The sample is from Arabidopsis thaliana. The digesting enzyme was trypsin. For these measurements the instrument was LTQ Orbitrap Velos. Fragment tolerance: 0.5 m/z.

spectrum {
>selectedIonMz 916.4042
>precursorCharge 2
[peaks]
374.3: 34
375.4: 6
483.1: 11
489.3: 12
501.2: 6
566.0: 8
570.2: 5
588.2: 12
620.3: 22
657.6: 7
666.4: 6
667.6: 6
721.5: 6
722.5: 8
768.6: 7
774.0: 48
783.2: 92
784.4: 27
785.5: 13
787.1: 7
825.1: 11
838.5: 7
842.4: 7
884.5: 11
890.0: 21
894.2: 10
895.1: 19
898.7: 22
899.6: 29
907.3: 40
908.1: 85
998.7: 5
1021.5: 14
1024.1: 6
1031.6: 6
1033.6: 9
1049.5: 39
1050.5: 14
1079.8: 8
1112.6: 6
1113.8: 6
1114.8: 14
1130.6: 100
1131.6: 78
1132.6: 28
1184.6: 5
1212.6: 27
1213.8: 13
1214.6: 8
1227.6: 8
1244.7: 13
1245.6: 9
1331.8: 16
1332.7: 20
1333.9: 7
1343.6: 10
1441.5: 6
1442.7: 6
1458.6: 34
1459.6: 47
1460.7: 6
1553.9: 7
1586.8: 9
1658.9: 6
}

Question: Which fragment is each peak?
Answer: 374.3 y3 +QAR; 489.3 y4 +D; 620.3 y5 +M; 783.2 y6 +Y; 1033.6 y8 +LH; 1130.6 y9 +P; 566.0 y9(2+); 1244.7 y10 +N; 1331.8 y11 +S; 666.4 y11(2+); 1459.6 y12 +Q; 774.0 y13(2+) +S; 838.5 y14(2+) +E; 501.2 b4; 588.2 b5 +S; 1049.5 b9; 1212.6 b10 +Y; 1343.6 b11 +M; 1458.6 b12 +D; 1586.8 b13 +Q; 1112.6 y9-H2O; 1227.6 y10-NH3; 1442.7 y12-NH3; 1658.9 y14-NH3; 483.1 b4-H2O; 570.2 b5-H2O; 1031.6 b9-H2O; 1441.5 b12-NH3; 1021.5 a9; 1184.6 a10; 907.3 precursor-H2O(2+); 375.4 y3 13C; 784.4 y6 13C; 1050.5 b9 13C; 1131.6 y9 13C; 1213.8 b10 13C; 1245.6 y10 13C; 1460.7 y12 13C

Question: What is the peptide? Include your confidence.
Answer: (fo)-QESQSNPLHYMDQAR
Chance of being right: 90%
Also possible: none

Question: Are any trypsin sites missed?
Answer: No missed sites.

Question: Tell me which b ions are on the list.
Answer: b4, b5, b9, b10, b11, b12 and b13.

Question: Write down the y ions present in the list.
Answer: y3, y4, y5, y6, y8, y9, y10, y11, y12, y13 and y14.

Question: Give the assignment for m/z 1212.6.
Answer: m/z 1212.6 is labelled b10, which refers to the first 10 residues (QESQSNPLHY), charge 1+.